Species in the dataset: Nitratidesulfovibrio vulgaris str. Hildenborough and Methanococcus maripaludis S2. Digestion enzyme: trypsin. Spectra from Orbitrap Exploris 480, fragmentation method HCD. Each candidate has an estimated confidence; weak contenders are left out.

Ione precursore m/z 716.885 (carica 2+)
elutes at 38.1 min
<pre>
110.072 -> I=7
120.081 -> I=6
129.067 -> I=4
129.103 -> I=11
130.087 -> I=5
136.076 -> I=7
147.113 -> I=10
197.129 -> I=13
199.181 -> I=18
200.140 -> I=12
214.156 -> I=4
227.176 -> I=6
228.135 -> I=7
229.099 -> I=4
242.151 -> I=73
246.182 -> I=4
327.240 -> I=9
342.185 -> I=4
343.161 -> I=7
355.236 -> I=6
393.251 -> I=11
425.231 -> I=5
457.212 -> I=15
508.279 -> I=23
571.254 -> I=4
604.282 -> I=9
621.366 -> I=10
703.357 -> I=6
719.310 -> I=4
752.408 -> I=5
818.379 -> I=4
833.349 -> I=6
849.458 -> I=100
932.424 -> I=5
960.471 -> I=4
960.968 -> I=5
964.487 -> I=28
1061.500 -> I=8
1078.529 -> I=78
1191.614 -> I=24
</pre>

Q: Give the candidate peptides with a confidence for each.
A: GALINDPMIDFVK
Match confidence: 99%

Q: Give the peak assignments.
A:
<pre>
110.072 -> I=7 ?
120.081 -> I=6 imm F
129.067 -> I=4 b2
129.103 -> I=11 y1-18
130.087 -> I=5 y1-17
136.076 -> I=7 ?
147.113 -> I=10 y1
197.129 -> I=13 ?
199.181 -> I=18 LI-28 internal
200.140 -> I=12 IN-28 internal
214.156 -> I=4 a3
227.176 -> I=6 LI internal
228.135 -> I=7 IN internal
229.099 -> I=4 ?
242.151 -> I=73 b3
246.182 -> I=4 y2
327.240 -> I=9 a4
342.185 -> I=4 PMI internal
343.161 -> I=7 IND internal
355.236 -> I=6 b4
393.251 -> I=11 y3
425.231 -> I=5 y7^2+
457.212 -> I=15 DPMI internal
508.279 -> I=23 y4
571.254 -> I=4 ?
604.282 -> I=9 PMIDF internal
621.366 -> I=10 y5
703.357 -> I=6 PMIDFV internal
719.310 -> I=4 ?
752.408 -> I=5 y6
818.379 -> I=4 ?
833.349 -> I=6 ?
849.458 -> I=100 y7
932.424 -> I=5 ?
960.471 -> I=4 ?
960.968 -> I=5 ?
964.487 -> I=28 y8
1061.500 -> I=8 y9-17
1078.529 -> I=78 y9
1191.614 -> I=24 y10
</pre>

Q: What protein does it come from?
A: 5-enolpyruvylshikimate-3-phosphate synthase-like protein (Dvul_2138, A0A0H3A940, Nitratidesulfovibrio vulgaris), residues 200 to 212.

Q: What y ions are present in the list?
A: y1, y2, y3, y4, y5, y6, y7, y8, y9 and y10.

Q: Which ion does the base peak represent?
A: m/z: 849.458 | Ion: y7 | Description: the last 7 residues (PMIDFVK), charge 1+